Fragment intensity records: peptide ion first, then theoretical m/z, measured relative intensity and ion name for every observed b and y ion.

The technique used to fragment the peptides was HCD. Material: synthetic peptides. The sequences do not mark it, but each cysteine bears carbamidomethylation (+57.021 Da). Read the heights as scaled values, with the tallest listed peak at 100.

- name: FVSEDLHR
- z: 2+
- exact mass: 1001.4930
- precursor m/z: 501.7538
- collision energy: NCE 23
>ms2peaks
175.119 3 = y(1)+, 247.144 28 = b(2)+, 312.178 3 = y(2)+, 334.176 2 = b(3)+, 378.685 19 = y(6)++, 425.262 4 = y(3)+, 428.220 9 = y(7)++, 540.289 6 = y(4)+
669.331 6 = y(5)+, 756.363 100 = y(6)+, 828.389 2 = b(7)+, 855.432 4 = y(7)+

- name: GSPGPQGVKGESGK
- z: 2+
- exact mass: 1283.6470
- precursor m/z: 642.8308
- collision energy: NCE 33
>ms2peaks
145.061 1 = b(2)+, 147.113 1 = y(1)+, 204.134 2 = y(2)+, 242.114 1 = b(3)+, 291.166 5 = y(3)+, 299.135 1 = b(4)+, 420.209 1 = y(4)+, 445.241 1 = y(9)++
477.230 4 = y(5)+, 493.767 18 = y(10)++, 522.278 9 = y(11)++, 524.246 1 = b(6)+, 570.804 100 = y(12)++, 605.325 5 = y(6)+, 614.320 3 = y(13)++, 680.336 1 = b(8)+
704.394 1 = y(7)+, 761.415 6 = y(8)+, 865.453 1 = b(10)+, 889.474 1 = y(9)+, 986.527 5 = y(10)+, 994.495 2 = b(11)+, 1043.548 7 = y(11)+, 1081.527 1 = b(12)+
1138.549 1 = b(13)+, 1140.601 2 = y(12)+

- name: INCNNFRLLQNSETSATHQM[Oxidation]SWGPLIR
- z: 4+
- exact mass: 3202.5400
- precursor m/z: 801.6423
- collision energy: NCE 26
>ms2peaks
175.119 40 = y(1)+, 228.134 72 = b(2)+, 388.165 27 = b(3)+, 460.214 31 = b(7)++, 498.340 10 = y(4)+, 516.756 36 = b(8)++, 555.361 28 = y(5)+, 573.298 19 = b(9)++
620.816 21 = y(10)++, 637.327 11 = b(10)++, 671.340 27 = y(11)++, 686.994 11 = y(18)+++, 706.859 16 = y(12)++, 737.865 17 = b(12)++, 750.375 49 = y(13)++, 800.899 99 = y(14)++
814.417 25 = y(21)+++, 863.439 19 = y(22)+++, 865.420 54 = y(15)++, 901.454 33 = y(23)+++, 908.936 57 = y(16)++, 939.468 68 = y(24)+++, 965.957 67 = y(17)++, 975.508 17 = y(8)+
992.812 100 = y(25)+++, 1029.987 23 = y(18)++, 1032.504 39 = b(8)+, 1103.567 20 = y(9)+, 1273.647 17 = b(10)+

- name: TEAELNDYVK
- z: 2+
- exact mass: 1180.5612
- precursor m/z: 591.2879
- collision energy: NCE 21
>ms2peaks
147.113 8 = y(1)+, 231.098 89 = b(2)+, 246.181 2 = y(2)+, 302.135 17 = b(3)+, 376.203 1 = y(6)++, 409.245 3 = y(3)+, 431.177 12 = b(4)+, 440.724 1 = y(7)++
476.243 6 = y(8)++, 524.271 3 = y(4)+, 540.764 4 = y(9)++, 544.261 5 = b(5)+, 638.314 16 = y(5)+, 658.304 1 = b(6)+, 751.398 23 = y(6)+, 773.331 1 = b(7)+
880.441 22 = y(7)+, 936.395 1 = b(8)+, 951.478 100 = y(8)+, 1035.463 3 = b(9)+, 1080.521 2 = y(9)+